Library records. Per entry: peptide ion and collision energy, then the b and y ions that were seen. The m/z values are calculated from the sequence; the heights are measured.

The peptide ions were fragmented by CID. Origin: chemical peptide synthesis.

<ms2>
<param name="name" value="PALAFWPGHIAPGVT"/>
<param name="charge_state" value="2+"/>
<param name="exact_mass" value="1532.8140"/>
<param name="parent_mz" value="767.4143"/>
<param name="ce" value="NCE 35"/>
<peak_list>
  <ion mass_to_charge="282.1812" rel="4" annotation="b3"/>
  <ion mass_to_charge="353.2183" rel="6" annotation="b4"/>
  <ion mass_to_charge="373.2082" rel="43" annotation="y4"/>
  <ion mass_to_charge="444.2453" rel="6" annotation="y5"/>
  <ion mass_to_charge="500.2867" rel="12" annotation="b5"/>
  <ion mass_to_charge="545.7953" rel="1" annotation="b10^2"/>
  <ion mass_to_charge="557.3293" rel="1" annotation="y6"/>
  <ion mass_to_charge="581.3138" rel="3" annotation="b11^2"/>
  <ion mass_to_charge="591.3087" rel="1" annotation="y11^2"/>
  <ion mass_to_charge="629.8402" rel="2" annotation="b12^2"/>
  <ion mass_to_charge="658.3510" rel="29" annotation="b13^2"/>
  <ion mass_to_charge="683.3693" rel="2" annotation="y13^2"/>
  <ion mass_to_charge="686.3661" rel="36" annotation="b6"/>
  <ion mass_to_charge="694.3882" rel="22" annotation="y7"/>
  <ion mass_to_charge="707.8851" rel="83" annotation="b14^2"/>
  <ion mass_to_charge="718.8879" rel="1" annotation="y14^2"/>
  <ion mass_to_charge="751.4097" rel="6" annotation="y8"/>
  <ion mass_to_charge="783.4188" rel="1" annotation="b7"/>
  <ion mass_to_charge="840.4403" rel="1" annotation="b8"/>
  <ion mass_to_charge="848.4625" rel="44" annotation="y9"/>
  <ion mass_to_charge="977.4992" rel="5" annotation="b9"/>
  <ion mass_to_charge="1034.5417" rel="28" annotation="y10"/>
  <ion mass_to_charge="1090.5833" rel="10" annotation="b10"/>
  <ion mass_to_charge="1161.6204" rel="100" annotation="b11"/>
  <ion mass_to_charge="1181.6102" rel="11" annotation="y11"/>
  <ion mass_to_charge="1252.6473" rel="4" annotation="y12"/>
  <ion mass_to_charge="1315.6946" rel="2" annotation="b13"/>
  <ion mass_to_charge="1365.7313" rel="1" annotation="y13"/>
</peak_list>
</ms2>

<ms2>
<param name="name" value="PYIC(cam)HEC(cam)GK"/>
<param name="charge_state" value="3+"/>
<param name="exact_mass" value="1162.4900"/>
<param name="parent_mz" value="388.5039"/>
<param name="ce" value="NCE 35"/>
<peak_list>
  <ion mass_to_charge="147.1128" rel="2" annotation="y1"/>
  <ion mass_to_charge="204.1343" rel="3" annotation="y2"/>
  <ion mass_to_charge="261.1234" rel="17" annotation="b2"/>
  <ion mass_to_charge="315.6368" rel="9" annotation="y5^2"/>
  <ion mass_to_charge="336.1521" rel="16" annotation="b5^2"/>
  <ion mass_to_charge="364.1649" rel="15" annotation="y3"/>
  <ion mass_to_charge="374.2074" rel="4" annotation="b3"/>
  <ion mass_to_charge="395.6522" rel="16" annotation="y6^2"/>
  <ion mass_to_charge="400.6734" rel="7" annotation="b6^2"/>
  <ion mass_to_charge="452.1942" rel="88" annotation="y7^2"/>
  <ion mass_to_charge="480.6888" rel="5" annotation="b7^2"/>
  <ion mass_to_charge="493.2075" rel="23" annotation="y4"/>
  <ion mass_to_charge="509.1995" rel="4" annotation="b8^2"/>
  <ion mass_to_charge="534.2381" rel="100" annotation="b4"/>
  <ion mass_to_charge="630.2664" rel="15" annotation="y5"/>
  <ion mass_to_charge="671.2970" rel="3" annotation="b5"/>
  <ion mass_to_charge="790.2971" rel="12" annotation="y6"/>
</peak_list>
</ms2>

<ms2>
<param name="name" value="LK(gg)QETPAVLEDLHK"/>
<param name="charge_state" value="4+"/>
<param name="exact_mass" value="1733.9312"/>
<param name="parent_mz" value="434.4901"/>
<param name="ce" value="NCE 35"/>
<peak_list>
  <ion mass_to_charge="199.1315" rel="3" annotation="y3^2"/>
  <ion mass_to_charge="242.6475" rel="1" annotation="b3^2"/>
  <ion mass_to_charge="256.6450" rel="3" annotation="y4^2"/>
  <ion mass_to_charge="284.1717" rel="1" annotation="y2"/>
  <ion mass_to_charge="307.1689" rel="2" annotation="b4^2"/>
  <ion mass_to_charge="321.1663" rel="2" annotation="y5^2"/>
  <ion mass_to_charge="341.1941" rel="41" annotation="y9^3"/>
  <ion mass_to_charge="356.2292" rel="6" annotation="b2"/>
  <ion mass_to_charge="357.6927" rel="27" annotation="b5^2"/>
  <ion mass_to_charge="374.8766" rel="3" annotation="y10^3"/>
  <ion mass_to_charge="377.7083" rel="3" annotation="y6^2"/>
  <ion mass_to_charge="397.2558" rel="4" annotation="y3"/>
  <ion mass_to_charge="406.2191" rel="5" annotation="b6^2"/>
  <ion mass_to_charge="417.8908" rel="3" annotation="y11^3"/>
  <ion mass_to_charge="427.2425" rel="3" annotation="y7^2"/>
  <ion mass_to_charge="460.5770" rel="10" annotation="y12^3"/>
  <ion mass_to_charge="462.7611" rel="4" annotation="y8^2"/>
  <ion mass_to_charge="484.2878" rel="3" annotation="b3"/>
  <ion mass_to_charge="491.2718" rel="1" annotation="b8^2"/>
  <ion mass_to_charge="511.2875" rel="100" annotation="y9^2"/>
  <ion mass_to_charge="512.2827" rel="56" annotation="y4"/>
  <ion mass_to_charge="530.2825" rel="2" annotation="b13^3"/>
  <ion mass_to_charge="541.2897" rel="11" annotation="y13^3"/>
  <ion mass_to_charge="561.8113" rel="12" annotation="y10^2"/>
  <ion mass_to_charge="613.3304" rel="4" annotation="b4"/>
  <ion mass_to_charge="626.3326" rel="5" annotation="y11^2"/>
  <ion mass_to_charge="641.3253" rel="3" annotation="y5"/>
  <ion mass_to_charge="690.3619" rel="2" annotation="y12^2"/>
  <ion mass_to_charge="714.3781" rel="5" annotation="b5"/>
  <ion mass_to_charge="754.4094" rel="2" annotation="y6"/>
</peak_list>
</ms2>

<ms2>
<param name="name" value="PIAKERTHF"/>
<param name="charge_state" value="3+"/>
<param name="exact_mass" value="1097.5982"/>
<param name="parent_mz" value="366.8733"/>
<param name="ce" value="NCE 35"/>
<peak_list>
  <ion mass_to_charge="166.0863" rel="9" annotation="y1"/>
  <ion mass_to_charge="211.1441" rel="6" annotation="b2"/>
  <ion mass_to_charge="280.6506" rel="2" annotation="y4^2"/>
  <ion mass_to_charge="282.1812" rel="1" annotation="b3"/>
  <ion mass_to_charge="303.1452" rel="2" annotation="y2"/>
  <ion mass_to_charge="348.2136" rel="2" annotation="b6^2"/>
  <ion mass_to_charge="409.2194" rel="6" annotation="y6^2"/>
  <ion mass_to_charge="444.7379" rel="100" annotation="y7^2"/>
  <ion mass_to_charge="467.2669" rel="43" annotation="b8^2"/>
  <ion mass_to_charge="501.2800" rel="51" annotation="y8^2"/>
  <ion mass_to_charge="560.2939" rel="1" annotation="y4"/>
  <ion mass_to_charge="689.3365" rel="3" annotation="y5"/>
</peak_list>
</ms2>

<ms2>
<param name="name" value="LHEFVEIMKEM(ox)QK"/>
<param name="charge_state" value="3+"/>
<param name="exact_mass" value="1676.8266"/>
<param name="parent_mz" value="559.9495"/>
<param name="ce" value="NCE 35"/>
<peak_list>
  <ion mass_to_charge="190.6001" rel="1" annotation="b3^2"/>
  <ion mass_to_charge="251.1503" rel="26" annotation="b2"/>
  <ion mass_to_charge="340.1758" rel="1" annotation="y5^2"/>
  <ion mass_to_charge="380.1928" rel="6" annotation="b3"/>
  <ion mass_to_charge="405.6960" rel="3" annotation="y6^2"/>
  <ion mass_to_charge="422.2068" rel="3" annotation="y3"/>
  <ion mass_to_charge="462.2381" rel="11" annotation="y7^2"/>
  <ion mass_to_charge="500.2520" rel="1" annotation="b8^2"/>
  <ion mass_to_charge="527.2612" rel="7" annotation="b4"/>
  <ion mass_to_charge="551.2494" rel="17" annotation="y4"/>
  <ion mass_to_charge="576.2936" rel="3" annotation="y9^2"/>
  <ion mass_to_charge="626.3297" rel="3" annotation="b5"/>
  <ion mass_to_charge="628.8208" rel="2" annotation="b10^2"/>
  <ion mass_to_charge="649.8278" rel="19" annotation="y10^2"/>
  <ion mass_to_charge="679.3444" rel="6" annotation="y5"/>
  <ion mass_to_charge="702.3385" rel="2" annotation="b11^2"/>
  <ion mass_to_charge="714.3491" rel="100" annotation="y11^2"/>
  <ion mass_to_charge="755.3723" rel="9" annotation="b6"/>
  <ion mass_to_charge="766.3678" rel="2" annotation="b12^2"/>
  <ion mass_to_charge="782.8785" rel="5" annotation="y12^2"/>
  <ion mass_to_charge="810.3848" rel="6" annotation="y6"/>
  <ion mass_to_charge="868.4564" rel="4" annotation="b7"/>
  <ion mass_to_charge="923.4689" rel="1" annotation="y7"/>
  <ion mass_to_charge="999.4968" rel="2" annotation="b8"/>
</peak_list>
</ms2>

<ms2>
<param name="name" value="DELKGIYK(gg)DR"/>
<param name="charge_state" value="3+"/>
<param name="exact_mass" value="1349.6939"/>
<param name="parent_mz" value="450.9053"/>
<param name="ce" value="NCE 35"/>
<peak_list>
  <ion mass_to_charge="175.1190" rel="3" annotation="y1"/>
  <ion mass_to_charge="243.6316" rel="1" annotation="b4^2"/>
  <ion mass_to_charge="245.0768" rel="14" annotation="b2"/>
  <ion mass_to_charge="266.6455" rel="4" annotation="y3^2"/>
  <ion mass_to_charge="290.1459" rel="10" annotation="y2"/>
  <ion mass_to_charge="348.1772" rel="18" annotation="y4^2"/>
  <ion mass_to_charge="358.1609" rel="2" annotation="b3"/>
  <ion mass_to_charge="404.7192" rel="1" annotation="y5^2"/>
  <ion mass_to_charge="410.2160" rel="1" annotation="b7^2"/>
  <ion mass_to_charge="433.2299" rel="5" annotation="y6^2"/>
  <ion mass_to_charge="497.2774" rel="17" annotation="y7^2"/>
  <ion mass_to_charge="531.2849" rel="2" annotation="b8^2"/>
  <ion mass_to_charge="532.2838" rel="16" annotation="y3"/>
  <ion mass_to_charge="543.2773" rel="1" annotation="b5"/>
  <ion mass_to_charge="553.8195" rel="100" annotation="y8^2"/>
  <ion mass_to_charge="588.7984" rel="2" annotation="b9^2"/>
  <ion mass_to_charge="618.3408" rel="12" annotation="y9^2"/>
  <ion mass_to_charge="656.3614" rel="11" annotation="b6"/>
  <ion mass_to_charge="695.3471" rel="7" annotation="y4"/>
  <ion mass_to_charge="819.4247" rel="3" annotation="b7"/>
  <ion mass_to_charge="865.4526" rel="2" annotation="y6"/>
</peak_list>
</ms2>

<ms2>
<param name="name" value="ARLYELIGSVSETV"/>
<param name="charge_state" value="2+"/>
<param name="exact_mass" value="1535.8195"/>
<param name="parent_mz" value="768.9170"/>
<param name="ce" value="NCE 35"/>
<peak_list>
  <ion mass_to_charge="219.1339" rel="2" annotation="y2"/>
  <ion mass_to_charge="348.1765" rel="2" annotation="y3"/>
  <ion mass_to_charge="435.2086" rel="7" annotation="y4"/>
  <ion mass_to_charge="504.2929" rel="7" annotation="b4"/>
  <ion mass_to_charge="534.2770" rel="6" annotation="y5"/>
  <ion mass_to_charge="595.3324" rel="3" annotation="b11^2"/>
  <ion mass_to_charge="621.3090" rel="4" annotation="y6"/>
  <ion mass_to_charge="633.3355" rel="13" annotation="b5"/>
  <ion mass_to_charge="659.8537" rel="23" annotation="b12^2"/>
  <ion mass_to_charge="678.3304" rel="37" annotation="y7"/>
  <ion mass_to_charge="710.3776" rel="50" annotation="b13^2"/>
  <ion mass_to_charge="733.3985" rel="2" annotation="y13^2"/>
  <ion mass_to_charge="746.4196" rel="24" annotation="b6"/>
  <ion mass_to_charge="791.4146" rel="14" annotation="y8"/>
  <ion mass_to_charge="859.5036" rel="100" annotation="b7"/>
  <ion mass_to_charge="904.4986" rel="8" annotation="y9"/>
  <ion mass_to_charge="916.5251" rel="12" annotation="b8"/>
  <ion mass_to_charge="1003.5571" rel="21" annotation="b9"/>
  <ion mass_to_charge="1033.5411" rel="4" annotation="y10"/>
  <ion mass_to_charge="1102.6255" rel="56" annotation="b10"/>
  <ion mass_to_charge="1189.6576" rel="8" annotation="b11"/>
  <ion mass_to_charge="1309.6886" rel="1" annotation="y12"/>
  <ion mass_to_charge="1318.7002" rel="20" annotation="b12"/>
</peak_list>
</ms2>

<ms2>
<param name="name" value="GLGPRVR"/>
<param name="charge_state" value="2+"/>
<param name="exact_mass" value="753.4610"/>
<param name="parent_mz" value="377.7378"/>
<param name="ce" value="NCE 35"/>
<peak_list>
  <ion mass_to_charge="171.1128" rel="39" annotation="b2"/>
  <ion mass_to_charge="175.1190" rel="80" annotation="y1"/>
  <ion mass_to_charge="228.1343" rel="11" annotation="b3"/>
  <ion mass_to_charge="264.1743" rel="32" annotation="y4^2"/>
  <ion mass_to_charge="274.1874" rel="23" annotation="y2"/>
  <ion mass_to_charge="292.6850" rel="100" annotation="y5^2"/>
  <ion mass_to_charge="349.2270" rel="20" annotation="y6^2"/>
  <ion mass_to_charge="430.2885" rel="2" annotation="y3"/>
  <ion mass_to_charge="481.2881" rel="30" annotation="b5"/>
  <ion mass_to_charge="527.3412" rel="12" annotation="y4"/>
  <ion mass_to_charge="580.3566" rel="54" annotation="b6"/>
  <ion mass_to_charge="584.3627" rel="34" annotation="y5"/>
</peak_list>
</ms2>

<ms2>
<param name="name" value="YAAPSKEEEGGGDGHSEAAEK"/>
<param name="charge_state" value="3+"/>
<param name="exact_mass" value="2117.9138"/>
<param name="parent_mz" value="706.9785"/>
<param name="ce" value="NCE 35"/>
<peak_list>
  <ion mass_to_charge="235.1077" rel="12" annotation="b2"/>
  <ion mass_to_charge="306.1448" rel="6" annotation="b3"/>
  <ion mass_to_charge="347.1925" rel="2" annotation="y3"/>
  <ion mass_to_charge="386.1852" rel="3" annotation="y7^2"/>
  <ion mass_to_charge="414.6960" rel="5" annotation="y8^2"/>
  <ion mass_to_charge="418.2296" rel="6" annotation="y4"/>
  <ion mass_to_charge="472.2094" rel="2" annotation="y9^2"/>
  <ion mass_to_charge="500.7202" rel="3" annotation="y10^2"/>
  <ion mass_to_charge="529.2309" rel="5" annotation="y11^2"/>
  <ion mass_to_charge="547.2722" rel="3" annotation="y5"/>
  <ion mass_to_charge="557.7416" rel="15" annotation="y12^2"/>
  <ion mass_to_charge="634.3043" rel="13" annotation="y6"/>
  <ion mass_to_charge="646.2755" rel="1" annotation="b13^2"/>
  <ion mass_to_charge="674.7862" rel="4" annotation="b14^2"/>
  <ion mass_to_charge="686.7842" rel="4" annotation="y14^2"/>
  <ion mass_to_charge="743.3157" rel="8" annotation="b15^2"/>
  <ion mass_to_charge="747.3672" rel="1" annotation="b7"/>
  <ion mass_to_charge="751.3055" rel="4" annotation="y15^2"/>
  <ion mass_to_charge="771.3632" rel="6" annotation="y7"/>
  <ion mass_to_charge="786.8317" rel="2" annotation="b16^2"/>
  <ion mass_to_charge="815.3530" rel="5" annotation="y16^2"/>
  <ion mass_to_charge="828.3846" rel="7" annotation="y8"/>
  <ion mass_to_charge="851.3530" rel="5" annotation="b17^2"/>
  <ion mass_to_charge="858.8690" rel="9" annotation="y17^2"/>
  <ion mass_to_charge="876.4098" rel="3" annotation="b8"/>
  <ion mass_to_charge="886.8715" rel="5" annotation="b18^2"/>
  <ion mass_to_charge="907.3954" rel="100" annotation="y18^2"/>
  <ion mass_to_charge="922.3901" rel="7" annotation="b19^2"/>
  <ion mass_to_charge="942.9139" rel="42" annotation="y19^2"/>
  <ion mass_to_charge="943.4116" rel="13" annotation="y9"/>
  <ion mass_to_charge="978.4325" rel="14" annotation="y20^2"/>
  <ion mass_to_charge="986.9114" rel="14" annotation="b20^2"/>
  <ion mass_to_charge="1000.4330" rel="2" annotation="y10"/>
  <ion mass_to_charge="1005.4524" rel="4" annotation="b9"/>
  <ion mass_to_charge="1057.4545" rel="4" annotation="y11"/>
  <ion mass_to_charge="1062.4739" rel="1" annotation="b10"/>
  <ion mass_to_charge="1114.4760" rel="4" annotation="y12"/>
  <ion mass_to_charge="1291.5437" rel="4" annotation="b13"/>
</peak_list>
</ms2>

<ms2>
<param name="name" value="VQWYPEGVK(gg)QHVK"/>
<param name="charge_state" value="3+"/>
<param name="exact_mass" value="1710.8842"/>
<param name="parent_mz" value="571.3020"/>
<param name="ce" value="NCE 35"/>
<peak_list>
  <ion mass_to_charge="228.1343" rel="6" annotation="b2"/>
  <ion mass_to_charge="414.2136" rel="1" annotation="b3"/>
  <ion mass_to_charge="455.2669" rel="1" annotation="y7^2"/>
  <ion mass_to_charge="511.2987" rel="1" annotation="y4"/>
  <ion mass_to_charge="649.8462" rel="6" annotation="y10^2"/>
  <ion mass_to_charge="733.8624" rel="2" annotation="b11^2"/>
  <ion mass_to_charge="742.8859" rel="100" annotation="y11^2"/>
  <ion mass_to_charge="753.4366" rel="1" annotation="y5"/>
  <ion mass_to_charge="806.9152" rel="2" annotation="y12^2"/>
</peak_list>
</ms2>

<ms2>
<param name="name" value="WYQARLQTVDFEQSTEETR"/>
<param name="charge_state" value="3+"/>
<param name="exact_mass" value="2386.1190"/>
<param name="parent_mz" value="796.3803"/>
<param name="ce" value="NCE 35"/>
<peak_list>
  <ion mass_to_charge="276.1666" rel="12" annotation="y2"/>
  <ion mass_to_charge="350.1499" rel="9" annotation="b2"/>
  <ion mass_to_charge="405.2092" rel="17" annotation="y3"/>
  <ion mass_to_charge="409.7190" rel="2" annotation="b6^2"/>
  <ion mass_to_charge="425.6987" rel="6" annotation="y7^2"/>
  <ion mass_to_charge="473.7483" rel="8" annotation="b7^2"/>
  <ion mass_to_charge="478.2085" rel="5" annotation="b3"/>
  <ion mass_to_charge="490.2200" rel="3" annotation="y8^2"/>
  <ion mass_to_charge="524.2722" rel="9" annotation="b8^2"/>
  <ion mass_to_charge="534.2518" rel="27" annotation="y4"/>
  <ion mass_to_charge="549.2456" rel="2" annotation="b4"/>
  <ion mass_to_charge="563.7542" rel="11" annotation="y9^2"/>
  <ion mass_to_charge="573.8063" rel="29" annotation="b9^2"/>
  <ion mass_to_charge="621.2676" rel="5" annotation="y10^2"/>
  <ion mass_to_charge="631.3198" rel="43" annotation="b10^2"/>
  <ion mass_to_charge="635.2995" rel="45" annotation="y5"/>
  <ion mass_to_charge="670.8019" rel="4" annotation="y11^2"/>
  <ion mass_to_charge="704.8541" rel="20" annotation="b11^2"/>
  <ion mass_to_charge="705.3467" rel="24" annotation="b5"/>
  <ion mass_to_charge="721.3257" rel="15" annotation="y12^2"/>
  <ion mass_to_charge="722.3315" rel="100" annotation="y6"/>
  <ion mass_to_charge="769.3754" rel="54" annotation="b12^2"/>
  <ion mass_to_charge="785.3550" rel="88" annotation="y13^2"/>
  <ion mass_to_charge="818.4308" rel="14" annotation="b6"/>
  <ion mass_to_charge="833.4046" rel="65" annotation="b13^2"/>
  <ion mass_to_charge="841.8970" rel="6" annotation="y14^2"/>
  <ion mass_to_charge="850.3901" rel="64" annotation="y7"/>
  <ion mass_to_charge="876.9207" rel="18" annotation="b14^2"/>
  <ion mass_to_charge="919.9476" rel="9" annotation="y15^2"/>
  <ion mass_to_charge="927.4445" rel="12" annotation="b15^2"/>
  <ion mass_to_charge="946.4894" rel="36" annotation="b7"/>
  <ion mass_to_charge="955.4661" rel="18" annotation="y16^2"/>
  <ion mass_to_charge="979.4327" rel="40" annotation="y8"/>
  <ion mass_to_charge="991.9658" rel="22" annotation="b16^2"/>
  <ion mass_to_charge="1019.4954" rel="60" annotation="y17^2"/>
  <ion mass_to_charge="1047.5370" rel="20" annotation="b8"/>
  <ion mass_to_charge="1056.4871" rel="23" annotation="b17^2"/>
  <ion mass_to_charge="1101.0271" rel="3" annotation="y18^2"/>
  <ion mass_to_charge="1107.0109" rel="13" annotation="b18^2"/>
  <ion mass_to_charge="1126.5011" rel="23" annotation="y9"/>
  <ion mass_to_charge="1146.6055" rel="25" annotation="b9"/>
  <ion mass_to_charge="1241.5281" rel="59" annotation="y10"/>
  <ion mass_to_charge="1261.6324" rel="15" annotation="b10"/>
  <ion mass_to_charge="1340.5964" rel="6" annotation="y11"/>
  <ion mass_to_charge="1408.7008" rel="7" annotation="b11"/>
  <ion mass_to_charge="1441.6442" rel="6" annotation="y12"/>
  <ion mass_to_charge="1537.7434" rel="5" annotation="b12"/>
</peak_list>
</ms2>

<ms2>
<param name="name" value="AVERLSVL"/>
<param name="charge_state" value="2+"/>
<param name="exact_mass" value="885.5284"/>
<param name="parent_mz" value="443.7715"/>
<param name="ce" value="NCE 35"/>
<peak_list>
  <ion mass_to_charge="132.1019" rel="13" annotation="y1"/>
  <ion mass_to_charge="171.1128" rel="17" annotation="b2"/>
  <ion mass_to_charge="228.6319" rel="1" annotation="b4^2"/>
  <ion mass_to_charge="231.1703" rel="24" annotation="y2"/>
  <ion mass_to_charge="285.1739" rel="6" annotation="b5^2"/>
  <ion mass_to_charge="300.1554" rel="5" annotation="b3"/>
  <ion mass_to_charge="318.2024" rel="5" annotation="y3"/>
  <ion mass_to_charge="328.6899" rel="5" annotation="b6^2"/>
  <ion mass_to_charge="358.7187" rel="3" annotation="y6^2"/>
  <ion mass_to_charge="378.2242" rel="31" annotation="b7^2"/>
  <ion mass_to_charge="408.2529" rel="5" annotation="y7^2"/>
  <ion mass_to_charge="431.2864" rel="6" annotation="y4"/>
  <ion mass_to_charge="456.2565" rel="7" annotation="b4"/>
  <ion mass_to_charge="569.3406" rel="15" annotation="b5"/>
  <ion mass_to_charge="587.3875" rel="10" annotation="y5"/>
  <ion mass_to_charge="656.3726" rel="47" annotation="b6"/>
  <ion mass_to_charge="716.4301" rel="58" annotation="y6"/>
  <ion mass_to_charge="755.4410" rel="100" annotation="b7"/>
</peak_list>
</ms2>